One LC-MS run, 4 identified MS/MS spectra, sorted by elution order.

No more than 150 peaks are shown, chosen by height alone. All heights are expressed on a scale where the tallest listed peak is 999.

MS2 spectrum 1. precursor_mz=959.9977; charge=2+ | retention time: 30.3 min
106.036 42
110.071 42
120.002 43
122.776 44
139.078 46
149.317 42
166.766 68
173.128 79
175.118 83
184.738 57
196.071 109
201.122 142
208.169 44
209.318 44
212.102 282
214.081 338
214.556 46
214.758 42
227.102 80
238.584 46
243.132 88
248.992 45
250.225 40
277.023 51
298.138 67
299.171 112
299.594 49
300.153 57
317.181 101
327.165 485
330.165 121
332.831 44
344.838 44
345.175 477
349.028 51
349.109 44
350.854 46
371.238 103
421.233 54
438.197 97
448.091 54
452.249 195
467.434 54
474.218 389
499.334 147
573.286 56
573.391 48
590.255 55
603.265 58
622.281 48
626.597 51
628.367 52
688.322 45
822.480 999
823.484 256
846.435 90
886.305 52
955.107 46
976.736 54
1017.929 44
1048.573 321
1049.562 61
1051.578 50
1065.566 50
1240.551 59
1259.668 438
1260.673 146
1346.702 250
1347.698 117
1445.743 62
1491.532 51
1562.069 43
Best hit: [Carbamyl]-TSLEVSPNPEPPEKPVR
Confidence: 99%
Theoretical neutral mass: 1917.9796 Da
Precursor mass error: +0.6 ppm
Backbone bonds with an ion: 9 of 16
Organism: Homo sapiens
Order not shown by the fragments: T1-L3, P7-N8, P9-E10, P11-E13, P15-V16
Explained peaks: y1 +R 175.12, y3 +PV 371.24, y4 +K 499.33, y7 +PPE 822.48, y9 +PE 1048.57, y11 +PN 1259.67, y12 +S 1346.70, b3 +[Carbamyl]-TSL 345.18, b4 +E 474.22, b5 +V 573.29, b2-H2O 214.08, b3-H2O 327.17, a3 317.18, SL-CO internal 173.13, SL internal 201.12, PN internal 212.10, PE internal 227.10, LE internal 243.13, SLE internal 330.17, PNPE internal 438.20, PPEK internal 452.25, y7 M+1 823.48, y11 M+1 1260.67, y12 M+1 1347.70

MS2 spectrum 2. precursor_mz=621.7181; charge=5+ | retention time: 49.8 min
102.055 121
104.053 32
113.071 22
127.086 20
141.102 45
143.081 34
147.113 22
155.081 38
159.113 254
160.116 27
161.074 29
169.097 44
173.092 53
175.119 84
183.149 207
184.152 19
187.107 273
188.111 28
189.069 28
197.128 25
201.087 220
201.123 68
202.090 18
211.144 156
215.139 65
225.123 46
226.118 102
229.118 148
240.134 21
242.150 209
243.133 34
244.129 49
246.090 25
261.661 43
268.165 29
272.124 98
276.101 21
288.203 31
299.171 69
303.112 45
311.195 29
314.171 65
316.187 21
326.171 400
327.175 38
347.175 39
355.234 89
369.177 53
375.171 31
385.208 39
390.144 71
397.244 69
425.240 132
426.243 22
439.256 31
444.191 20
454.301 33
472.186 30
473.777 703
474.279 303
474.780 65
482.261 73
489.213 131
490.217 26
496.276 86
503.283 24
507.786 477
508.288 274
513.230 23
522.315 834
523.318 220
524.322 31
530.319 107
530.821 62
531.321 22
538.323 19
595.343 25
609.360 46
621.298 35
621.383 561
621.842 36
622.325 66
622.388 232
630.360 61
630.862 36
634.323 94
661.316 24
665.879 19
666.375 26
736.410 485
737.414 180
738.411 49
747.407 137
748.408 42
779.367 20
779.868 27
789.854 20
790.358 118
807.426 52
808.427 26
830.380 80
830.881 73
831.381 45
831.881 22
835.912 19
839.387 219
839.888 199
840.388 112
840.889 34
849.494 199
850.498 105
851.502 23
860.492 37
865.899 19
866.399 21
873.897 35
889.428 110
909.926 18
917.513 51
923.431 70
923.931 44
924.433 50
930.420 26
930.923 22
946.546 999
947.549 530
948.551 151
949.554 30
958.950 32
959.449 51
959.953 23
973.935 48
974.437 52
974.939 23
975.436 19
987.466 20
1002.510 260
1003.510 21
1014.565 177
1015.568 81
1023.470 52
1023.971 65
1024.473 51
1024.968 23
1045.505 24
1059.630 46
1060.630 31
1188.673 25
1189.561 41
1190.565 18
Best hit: VSGMNPSSVVHHVSDSGPAAELPLDVPHIR
Confidence: 99%
Theoretical neutral mass: 3103.5509 Da
Precursor mass error: +1.0 ppm
Backbone bonds with an ion: 17 of 29
Organism: Homo sapiens
Order not shown by the fragments: P6-G17, P27-H28
Explained peaks: y1 +R 175.12, y2 +I 288.20, y4 +PH 522.32, y4^2 261.66, y5^2 +V 311.20, y6 +D 736.41, y7 +L 849.49, y8 +P 946.55, y8^2 473.78, y8^3 316.19, y9 +L 1059.63, y9^2 530.32, y10 +E 1188.67, y11^2 +A 630.36, y12^2 +A 665.88, y29^3 1002.51, b2 +VS 187.11, b3 +G 244.13, b4 +M 375.17, b5 +N 489.21, b17^2 839.39, b19^2 +PA 923.43, b20^2 +A 958.95, b21^2 +E 1023.47, b2-H2O 169.10, b3-H2O 226.12, b5-NH3 472.19, b17-H2O^2 830.38, a2 159.11, a4 347.18, GP-CO internal 127.09, AA internal 143.08, GP internal 155.08, GM-CO internal 161.07, AE-CO internal 173.09, LP-CO internal 183.15, GM internal 189.07, VP internal 197.13, AE internal 201.09, LD-CO internal 201.12, LP internal 211.14, EL-CO internal 215.14, EL-H2O internal 225.12, LD internal 229.12, PAA internal 240.13, EL internal 243.13, MN internal 246.09, PSS internal 272.12, SGM internal 276.10, GMN internal 303.11, AEL internal 314.17, PLD internal 326.17, PAAE internal 369.18, AAEL internal 385.21, SGMN internal 390.14, PLDV internal 425.24, LPLD internal 439.26, PAAEL internal 482.26, imm(E) 102.06, imm(M) 104.05, a2 M+1 160.12, LP-CO internal M+1 184.15, b2 M+1 188.11, AE internal M+1 202.09, PLD internal M+1 327.18, PLDV internal M+1 426.24, y8^2 M+1 474.28, y8^2 M+2 474.78, b5 M+1 490.22, y4 M+1 523.32, y4 M+2 524.32, y9^2 M+1 530.82, y9^2 M+2 531.32, y11^2 M+1 630.86, y12^2 M+1 666.38, y6 M+1 737.41, y6 M+2 738.41, b17-H2O^2 M+1 830.88, b17-H2O^2 M+2 831.38, b17-H2O^2 M+3 831.88, b17^2 M+1 839.89, b17^2 M+2 840.39, b17^2 M+3 840.89, y7 M+1 850.50, y7 M+2 851.50, b19^2 M+1 923.93, b19^2 M+2 924.43, y8 M+1 947.55, y8 M+2 948.55, y8 M+3 949.55, b20^2 M+1 959.45, b20^2 M+2 959.95, b21^2 M+1 1023.97, b21^2 M+2 1024.47, b21^2 M+3 1024.97, y9 M+1 1060.63

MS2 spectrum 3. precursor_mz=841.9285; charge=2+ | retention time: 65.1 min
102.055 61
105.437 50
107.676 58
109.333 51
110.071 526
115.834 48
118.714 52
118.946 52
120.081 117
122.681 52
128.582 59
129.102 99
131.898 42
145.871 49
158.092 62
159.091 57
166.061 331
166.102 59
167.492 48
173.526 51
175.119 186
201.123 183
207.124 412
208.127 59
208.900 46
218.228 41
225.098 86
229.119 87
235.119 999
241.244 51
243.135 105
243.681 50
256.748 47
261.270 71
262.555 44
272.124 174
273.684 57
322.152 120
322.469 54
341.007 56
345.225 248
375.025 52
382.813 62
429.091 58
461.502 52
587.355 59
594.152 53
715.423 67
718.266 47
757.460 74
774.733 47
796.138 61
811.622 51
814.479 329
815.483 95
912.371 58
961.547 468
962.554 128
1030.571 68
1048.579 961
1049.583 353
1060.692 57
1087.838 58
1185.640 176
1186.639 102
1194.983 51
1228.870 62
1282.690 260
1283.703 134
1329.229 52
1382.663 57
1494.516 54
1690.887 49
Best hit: [Carbamyl]-DLEPHSFGGLLEGIR
Confidence: 99%
Theoretical neutral mass: 1681.8424 Da
Precursor mass error: +0.0 ppm
Backbone bonds with an ion: 10 of 14
Organism: Homo sapiens
Order not shown by the fragments: D1-L2, G9-L10, L11-E12, G13-I14
Explained peaks: y1 +R 175.12, y3 +GI 345.23, y5 +LE 587.36, y7 +GL 757.46, y8 +G 814.48, y9 +F 961.55, y10 +S 1048.58, y11 +H 1185.64, y12 +P 1282.69, b2 +[Carbamyl]-DL 272.12, y1-NH3 158.09, y10-H2O 1030.57, PH-CO internal 207.12, HS internal 225.10, PH internal 235.12, LE internal 243.14, PHS internal 322.15, imm(E) 102.06, imm(H) 110.07, imm(F) 120.08, PH-CO internal M+1 208.13, y8 M+1 815.48, y9 M+1 962.55, y10 M+1 1049.58, y11 M+1 1186.64, y12 M+1 1283.70

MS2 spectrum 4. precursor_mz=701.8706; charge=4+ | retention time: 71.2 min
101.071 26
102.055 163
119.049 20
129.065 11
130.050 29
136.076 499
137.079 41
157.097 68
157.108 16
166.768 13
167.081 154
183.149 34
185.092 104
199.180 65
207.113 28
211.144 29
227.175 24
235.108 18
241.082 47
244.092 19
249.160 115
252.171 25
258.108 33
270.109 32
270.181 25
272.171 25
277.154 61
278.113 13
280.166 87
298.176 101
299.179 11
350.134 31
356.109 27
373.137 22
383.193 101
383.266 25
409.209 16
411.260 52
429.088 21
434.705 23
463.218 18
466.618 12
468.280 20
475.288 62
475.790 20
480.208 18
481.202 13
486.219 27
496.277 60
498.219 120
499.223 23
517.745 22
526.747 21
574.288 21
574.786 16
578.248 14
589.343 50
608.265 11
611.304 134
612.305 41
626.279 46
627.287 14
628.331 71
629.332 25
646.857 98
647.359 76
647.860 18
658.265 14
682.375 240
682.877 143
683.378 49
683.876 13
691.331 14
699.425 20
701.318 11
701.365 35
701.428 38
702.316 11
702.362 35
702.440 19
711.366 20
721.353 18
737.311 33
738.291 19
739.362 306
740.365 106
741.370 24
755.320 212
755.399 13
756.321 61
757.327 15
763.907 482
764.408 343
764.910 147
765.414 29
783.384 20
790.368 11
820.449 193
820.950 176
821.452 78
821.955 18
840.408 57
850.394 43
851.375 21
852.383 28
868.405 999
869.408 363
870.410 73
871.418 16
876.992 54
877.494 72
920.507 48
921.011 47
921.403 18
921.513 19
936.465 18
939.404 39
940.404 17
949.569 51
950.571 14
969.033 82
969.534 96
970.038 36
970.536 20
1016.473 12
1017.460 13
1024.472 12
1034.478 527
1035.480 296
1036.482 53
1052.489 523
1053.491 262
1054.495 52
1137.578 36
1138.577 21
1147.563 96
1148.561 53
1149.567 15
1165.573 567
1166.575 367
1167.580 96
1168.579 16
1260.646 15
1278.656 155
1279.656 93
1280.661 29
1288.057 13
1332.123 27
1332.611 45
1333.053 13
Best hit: IPGDLDQEPSLLYADLDHLALSRPR
Confidence: 85%
Other contenders: PIGDLDQEPSLLYADLDHLALSRPR, probability 15%
These differ by one swap of neighbours.
Theoretical neutral mass: 2803.4505 Da
Precursor mass error: +1.0 ppm
Backbone bonds with an ion: 16 of 24
Organism: Homo sapiens
Order not shown by the fragments: I1-P2, G3-D4, L16-D17, H18-L19, A20-R23, P24-R25
Explained peaks for the leading candidate: y2 +PR 272.17, y6 699.43, y8 +HL 949.57, y8^2 475.29, y10^2 +LD 589.34, y11^2 +D 646.86, y12^2 +A 682.38, y13^2 +Y 763.91, y14^2 +L 820.45, y15^2 +L 876.99, y16^2 +S 920.51, y17^2 +P 969.03, b2 +IP 211.14, b4 +GD 383.19, b5 +L 496.28, b6 +D 611.30, b7 +Q 739.36, b8 +E 868.41, b10 +PS 1052.49, b11 +L 1165.57, b12 +L 1278.66, y1-H2O 157.11, y13-NH3^2 755.40, b7-H2O 721.35, b8-H2O 850.39, b8-NH3 851.38, b10-H2O 1034.48, b11-H2O 1147.56, b12-H2O 1260.65, a2 183.15, a5 468.28, a7 711.37, a8 840.41, a11 1137.58, PS-CO internal 157.10, PS-H2O internal 167.08, PS internal 185.09, LL-CO internal 199.18, YA-CO internal 207.11, LL internal 227.18, YA internal 235.11, DQ internal 244.09, LY-CO internal 249.16, QE internal 258.11, PGD internal 270.11, LY internal 277.15, PSL-H2O internal 280.17, PSL internal 298.18, YAD internal 350.13, DQE internal 373.14, PSLL internal 411.26, LYAD internal 463.22, DLDH internal 481.20, LDQE internal 486.22, PGDLD internal 498.22, PGDLDQ internal 626.28, imm(Q) 101.07, imm(E) 102.06, imm(Y) 136.08, imm(Y) M+1 137.08, PSL internal M+1 299.18, y8^2 M+1 475.79, PGDLD internal M+1 499.22, b6 M+1 612.31, PGDLDQ internal M+1 627.29, y11^2 M+1 647.36, y11^2 M+2 647.86, y12^2 M+1 682.88, y12^2 M+2 683.38, y12^2 M+3 683.88, b7 M+1 740.37, b7 M+2 741.37, y13^2 M+1 764.41, y13^2 M+2 764.91, y13^2 M+3 765.41, y14^2 M+1 820.95, y14^2 M+2 821.45, y14^2 M+3 821.96, b8 M+1 869.41, b8 M+2 870.41, b8 M+3 871.42, y15^2 M+1 877.49, y16^2 M+1 921.01, y16^2 M+2 921.51, y8 M+1 950.57, y17^2 M+1 969.53, y17^2 M+2 970.04, y17^2 M+3 970.54, b10-H2O M+1 1035.48, b10-H2O M+2 1036.48, b10 M+1 1053.49, b10 M+2 1054.50, a11 M+1 1138.58, b11-H2O M+1 1148.56, b11-H2O M+2 1149.57, b11 M+1 1166.58, b11 M+2 1167.58, b11 M+3 1168.58, b12 M+1 1279.66, b12 M+2 1280.66

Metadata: Sample from Homo sapiens. Peptides were produced with trypsin as the protease. The experiment used HCD for fragmentation.